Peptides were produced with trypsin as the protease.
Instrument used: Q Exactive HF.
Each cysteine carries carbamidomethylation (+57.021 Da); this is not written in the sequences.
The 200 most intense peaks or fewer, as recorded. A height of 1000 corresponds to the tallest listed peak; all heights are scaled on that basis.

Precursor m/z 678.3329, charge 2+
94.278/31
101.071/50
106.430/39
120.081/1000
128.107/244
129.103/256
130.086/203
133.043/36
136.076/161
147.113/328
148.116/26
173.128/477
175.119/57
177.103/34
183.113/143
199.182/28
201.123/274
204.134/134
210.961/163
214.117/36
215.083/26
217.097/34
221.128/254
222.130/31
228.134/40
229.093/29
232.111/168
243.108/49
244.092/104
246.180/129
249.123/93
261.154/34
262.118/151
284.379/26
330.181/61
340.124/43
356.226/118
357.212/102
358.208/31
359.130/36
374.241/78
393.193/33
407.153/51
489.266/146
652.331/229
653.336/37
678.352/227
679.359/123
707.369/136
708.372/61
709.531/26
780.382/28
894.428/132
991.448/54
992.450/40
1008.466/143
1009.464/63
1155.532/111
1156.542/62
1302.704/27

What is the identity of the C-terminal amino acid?
Lysine [K].

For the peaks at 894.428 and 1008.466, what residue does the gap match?
The residue matching the gap of 114.038 is asparagine (N), residue mass 114.043.

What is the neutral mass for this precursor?
The calculation (m/z − 1.00728) × 2 returns 1354.651 Da.

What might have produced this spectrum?
VTFNNQYDQVK (high)

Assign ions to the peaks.
147.113 (y1); 246.180 (y2); 374.241 (y3); 489.266 (y4); 652.331 (y5); 780.382 (y6); 894.428 (y7); 1008.466 (y8); 1155.532 (y9); 201.123 (b2); 129.103 (y1-H2O); 130.086 (y1-NH3); 356.226 (y3-H2O); 357.212 (y3-NH3); 991.448 (y8-NH3); 183.113 (b2-H2O); 330.181 (b3-H2O); 173.128 (a2); 221.128 (int. TF-CO); 228.134 (int. QV); 229.093 (int. NN); 243.108 (int. NQ); 244.092 (int. DQ); 249.123 (int. TF); 262.118 (int. FN); 407.153 (int. QYD); 101.071 (imm(Q)); 120.081 (imm(F)); 136.076 (imm(Y)); 148.116 (y1 isotope); 222.130 (int. TF-CO isotope); 653.336 (y5 isotope); 992.450 (y8-NH3 isotope); 1009.464 (y8 isotope); 1156.542 (y9 isotope)